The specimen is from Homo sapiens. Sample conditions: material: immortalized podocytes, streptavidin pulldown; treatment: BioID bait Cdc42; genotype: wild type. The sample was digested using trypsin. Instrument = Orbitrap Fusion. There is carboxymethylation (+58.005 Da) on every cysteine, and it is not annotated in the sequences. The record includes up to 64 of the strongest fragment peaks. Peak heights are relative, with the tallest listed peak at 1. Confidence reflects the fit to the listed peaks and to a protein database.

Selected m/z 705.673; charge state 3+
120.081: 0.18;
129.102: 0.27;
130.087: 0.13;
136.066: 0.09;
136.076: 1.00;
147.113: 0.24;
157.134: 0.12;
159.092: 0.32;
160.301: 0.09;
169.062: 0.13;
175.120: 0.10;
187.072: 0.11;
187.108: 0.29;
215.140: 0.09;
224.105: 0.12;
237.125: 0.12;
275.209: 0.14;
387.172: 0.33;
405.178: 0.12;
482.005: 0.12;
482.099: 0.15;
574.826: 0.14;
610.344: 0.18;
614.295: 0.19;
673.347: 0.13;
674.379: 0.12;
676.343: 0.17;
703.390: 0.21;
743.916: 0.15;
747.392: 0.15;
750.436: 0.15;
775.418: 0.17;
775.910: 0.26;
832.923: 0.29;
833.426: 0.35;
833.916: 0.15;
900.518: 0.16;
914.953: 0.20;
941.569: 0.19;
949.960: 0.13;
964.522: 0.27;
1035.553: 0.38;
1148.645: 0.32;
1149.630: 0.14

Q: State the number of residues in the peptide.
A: Its length is 19 residues.

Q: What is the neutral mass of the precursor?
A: Multiplying (m/z − 1.00728) by 3 gives a neutral mass of 2113.997 Da.

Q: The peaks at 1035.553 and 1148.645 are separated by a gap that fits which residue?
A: The interval measures 113.092 and matches leucine or isoleucine (L/I), residue mass 113.084.

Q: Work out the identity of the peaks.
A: 147.11 [y1+ +K]; 275.21 [y2+ +K]; 750.44 [y6+]; 964.52 [y8+ +DV]; 1035.55 [y9+ +A]; 1148.65 [y10+ +L]; 574.83 [y10++]; 610.34 [y11++ +A]; 703.39 [y12++ +W]; 775.42 [y14++ +GS]; 832.92 [y15++ +D]; 187.07 [b2+ +EG]; 129.10 [y1-H2O+]; 130.09 [y1-NH3+]; 900.52 [y8-CH4SO+]; 169.06 [b2-H2O+]; 136.08 [immonium Y]; 159.09 [immonium W]; 833.43 [y15++ isotope]

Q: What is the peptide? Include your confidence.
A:
1. EGTYDGSWALADVM[Oxidation]SQLKK (99%)

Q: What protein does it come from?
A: Probable ATP-dependent RNA helicase DDX27 (DDX27, Q96GQ7), residues 61 to 79.

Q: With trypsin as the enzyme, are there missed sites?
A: 1, namely after K18.